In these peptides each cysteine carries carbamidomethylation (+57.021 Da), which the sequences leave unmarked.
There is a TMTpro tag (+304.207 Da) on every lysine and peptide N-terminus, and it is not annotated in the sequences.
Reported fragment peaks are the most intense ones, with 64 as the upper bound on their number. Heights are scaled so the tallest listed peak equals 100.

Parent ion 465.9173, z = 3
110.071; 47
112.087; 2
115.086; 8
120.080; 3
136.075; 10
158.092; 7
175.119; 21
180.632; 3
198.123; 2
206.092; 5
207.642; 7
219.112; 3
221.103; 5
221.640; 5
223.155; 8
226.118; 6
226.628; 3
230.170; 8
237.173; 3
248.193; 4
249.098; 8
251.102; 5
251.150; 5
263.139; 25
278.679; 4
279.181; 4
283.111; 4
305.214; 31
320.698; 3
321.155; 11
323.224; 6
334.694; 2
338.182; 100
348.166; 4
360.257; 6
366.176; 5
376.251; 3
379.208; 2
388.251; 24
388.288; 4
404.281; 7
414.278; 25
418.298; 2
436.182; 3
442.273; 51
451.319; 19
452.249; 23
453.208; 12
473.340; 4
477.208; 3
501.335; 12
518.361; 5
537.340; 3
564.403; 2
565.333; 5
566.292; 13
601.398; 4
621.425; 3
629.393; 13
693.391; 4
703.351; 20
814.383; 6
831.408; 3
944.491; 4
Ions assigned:
m/z 110.071: immonium H
m/z 112.087: immonium R-NH3
m/z 136.075: immonium Y
m/z 158.092: y(1)-NH3
m/z 175.119: y(1)
m/z 223.155: int. HI-CO
m/z 251.150: int. HI
m/z 305.214: tag ion
m/z 321.155: y(2)-NH3
m/z 338.182: y(2)
m/z 366.176: int. HID
m/z 379.208: int. LQH
m/z 436.182: y(3)-NH3
m/z 452.249: b(1)
m/z 453.208: y(3)
m/z 501.335: b(2)-CH4SO
m/z 537.340: a(2)
m/z 565.333: b(2)
m/z 566.292: y(4)
m/z 629.393: b(3)-CH4SO
m/z 693.391: b(3)
m/z 703.351: y(5)
m/z 814.383: y(6)-NH3
m/z 831.408: y(6)
m/z 944.491: y(7)
Best hit: M[+15.9949]LQHIDYR
P(correct): 99%
Monoisotopic mass: 1394.7301 Da
Share of listed intensity explained: 56%
Cleavages seen: 7 of 7
Observed mass: 1394.730 Da

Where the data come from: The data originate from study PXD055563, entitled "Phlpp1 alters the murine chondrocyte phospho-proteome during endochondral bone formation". Material from Mus musculus was analysed. The sample: material: chondrocytes; extract: total protein (unenriched); fraction: 12. The peptides come from proteins digested with trypsin. Instrument used: Orbitrap Fusion Lumos.